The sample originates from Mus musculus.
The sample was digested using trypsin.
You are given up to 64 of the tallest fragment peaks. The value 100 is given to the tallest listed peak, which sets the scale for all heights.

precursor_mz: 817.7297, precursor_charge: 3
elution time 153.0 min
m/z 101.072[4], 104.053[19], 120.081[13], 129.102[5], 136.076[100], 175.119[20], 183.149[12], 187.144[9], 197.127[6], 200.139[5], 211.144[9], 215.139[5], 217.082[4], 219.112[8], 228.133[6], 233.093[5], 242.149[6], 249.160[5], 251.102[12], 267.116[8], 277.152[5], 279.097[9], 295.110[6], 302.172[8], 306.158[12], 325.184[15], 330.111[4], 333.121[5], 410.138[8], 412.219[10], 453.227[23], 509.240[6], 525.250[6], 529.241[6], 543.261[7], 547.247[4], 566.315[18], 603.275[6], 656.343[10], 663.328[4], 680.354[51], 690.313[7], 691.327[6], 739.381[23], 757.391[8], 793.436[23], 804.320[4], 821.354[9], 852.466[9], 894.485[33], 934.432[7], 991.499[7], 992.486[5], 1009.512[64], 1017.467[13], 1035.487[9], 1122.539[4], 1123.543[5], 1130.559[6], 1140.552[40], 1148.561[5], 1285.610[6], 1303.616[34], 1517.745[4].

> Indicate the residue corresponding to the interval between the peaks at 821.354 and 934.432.
It works out to 113.078, which fits leucine or isoleucine (L/I) (residue mass 113.084).

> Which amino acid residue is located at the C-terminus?
R = arginine.

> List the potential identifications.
{"YDPINSMLTIYMDTLNIFMR": 0.99}

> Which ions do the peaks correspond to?
175.119 -> y1, 306.158 -> y2, 453.227 -> y3, 566.315 -> y4, 680.354 -> y5, 793.436 -> y6, 894.485 -> y7, 1009.512 -> y8, 1140.552 -> y9, 1303.616 -> y10, 1517.745 -> y12, 279.097 -> b2, 603.275 -> b5, 690.313 -> b6, 821.354 -> b7, 934.432 -> b8, 1035.487 -> b9, 1148.561 -> b10, 663.328 -> y5-NH3, 991.499 -> y8-H2O, 992.486 -> y8-NH3, 1122.539 -> y9-H2O, 1285.610 -> y10-H2O, 804.320 -> b7-NH3, 1017.467 -> b9-H2O, 1130.559 -> b10-H2O, 251.102 -> a2, 183.149 -> internal PI-CO, 187.144 -> internal LT-CO, 197.127 -> internal LT-H2O, 200.139 -> internal IN-CO, 211.144 -> internal PI, 215.139 -> internal LT, 217.082 -> internal DT, 228.133 -> internal IN, 249.160 -> internal IY-CO, 267.116 -> internal YM-CO, 277.152 -> internal IY, 295.110 -> internal YM, 325.184 -> internal PIN, 333.121 -> internal NSM, 410.138 -> internal YMD, 412.219 -> internal PINS, 509.240 -> internal TIYM, 543.261 -> internal PINSM, 656.343 -> internal PINSML, 104.053 -> imm M, 120.081 -> imm F, 136.076 -> imm Y, 1123.543 -> y9-H2O 13C

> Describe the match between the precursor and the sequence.
A theoretical m/z of 817.7301 puts the error at -0.5 ppm.